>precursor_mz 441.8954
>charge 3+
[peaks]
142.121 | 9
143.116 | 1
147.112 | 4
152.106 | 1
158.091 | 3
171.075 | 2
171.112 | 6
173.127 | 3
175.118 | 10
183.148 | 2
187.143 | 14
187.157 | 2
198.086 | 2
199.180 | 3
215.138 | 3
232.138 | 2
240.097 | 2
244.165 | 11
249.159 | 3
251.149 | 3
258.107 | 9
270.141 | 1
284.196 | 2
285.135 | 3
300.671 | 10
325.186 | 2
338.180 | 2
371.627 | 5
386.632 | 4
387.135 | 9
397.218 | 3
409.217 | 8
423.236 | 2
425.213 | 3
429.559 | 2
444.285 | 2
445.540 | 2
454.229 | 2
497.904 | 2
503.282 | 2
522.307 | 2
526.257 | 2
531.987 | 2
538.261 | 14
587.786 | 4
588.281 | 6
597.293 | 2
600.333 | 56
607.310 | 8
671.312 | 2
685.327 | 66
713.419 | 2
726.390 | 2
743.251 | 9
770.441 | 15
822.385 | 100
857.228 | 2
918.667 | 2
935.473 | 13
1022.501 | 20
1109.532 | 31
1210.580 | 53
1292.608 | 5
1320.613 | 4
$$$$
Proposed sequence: ITSSIHFEAYR (0.99)
PTMs: none | Molecular formula: C60H90N16O18 | Theoretical neutral mass: 1322.6619 Da | Intensity explained: 59% | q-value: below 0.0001 | Source protein: Septin-9 (SEPTIN9, Q9UHD8) | Order taken from the database: none
Annotation: 822.385 -> y6; 685.327 -> y5; 1210.580 -> y10; 1109.532 -> y9; 1022.501 -> y8; 538.261 -> y4; 187.143 -> a2; 935.473 -> y7; 175.118 -> y1; 409.217 -> y3; 251.149 -> internal IH; 215.138 -> b2; 158.091 -> y1-NH3; 285.135 -> internal HF; 425.213 -> internal SSIH; 338.180 -> y2

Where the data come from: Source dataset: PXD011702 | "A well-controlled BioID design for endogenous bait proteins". Species of origin: Homo sapiens. Recorded for this sample: strain: HCT116; material: cells; treatment: doxorubicin and biotin; dose: doxorubicin 1 µM; biotin 50 µM; time: 24 h; medium: McCoy's 5A with dialyzed FBS; extract: streptavidin enrichment of biotinylated proteins. Proteolysis was carried out with trypsin. Data acquired on Q Exactive. Note that fragments of known charge are reported as if singly charged.